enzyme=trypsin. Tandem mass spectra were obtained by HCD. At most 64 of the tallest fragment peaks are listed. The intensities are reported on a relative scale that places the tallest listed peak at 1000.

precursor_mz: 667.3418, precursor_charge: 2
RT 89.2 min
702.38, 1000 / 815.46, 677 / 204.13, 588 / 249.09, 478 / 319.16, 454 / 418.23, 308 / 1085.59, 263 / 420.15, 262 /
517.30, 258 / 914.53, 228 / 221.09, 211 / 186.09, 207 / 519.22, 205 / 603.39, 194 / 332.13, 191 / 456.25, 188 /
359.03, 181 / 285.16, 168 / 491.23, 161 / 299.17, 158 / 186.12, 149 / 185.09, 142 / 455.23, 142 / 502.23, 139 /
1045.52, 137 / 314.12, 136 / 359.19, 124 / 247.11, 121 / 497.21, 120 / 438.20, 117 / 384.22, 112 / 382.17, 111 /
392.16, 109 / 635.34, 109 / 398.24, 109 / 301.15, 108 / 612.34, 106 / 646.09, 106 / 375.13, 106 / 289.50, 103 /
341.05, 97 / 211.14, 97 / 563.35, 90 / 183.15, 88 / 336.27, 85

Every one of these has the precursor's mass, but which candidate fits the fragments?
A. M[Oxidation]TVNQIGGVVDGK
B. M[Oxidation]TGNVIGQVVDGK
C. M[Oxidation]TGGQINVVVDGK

Option B. Matched b and y ions per candidate: 6 for A, 11 for B and 6 for C.

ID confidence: 99%
Peak annotations: y2 at 204.13 | y3 at 319.16 | y4 at 418.23 | y5 at 517.30 | y7 at 702.38 | y8 at 815.46 | y9 at 914.53 | y11 at 1085.59 | b2 at 249.09 | b4 at 420.15 | b5 at 519.22 | y2-18 at 186.12 | y3-18 at 301.15 | b2-64 at 185.09 | b5-64 at 455.23 | a2 at 221.09 | a4 at 392.16 | a5 at 491.23 | int(GQ) at 186.09 | int(GQV) at 285.16 | int(IGQ) at 299.17 | int(GNVI) at 384.22 | int(VIGQ) at 398.24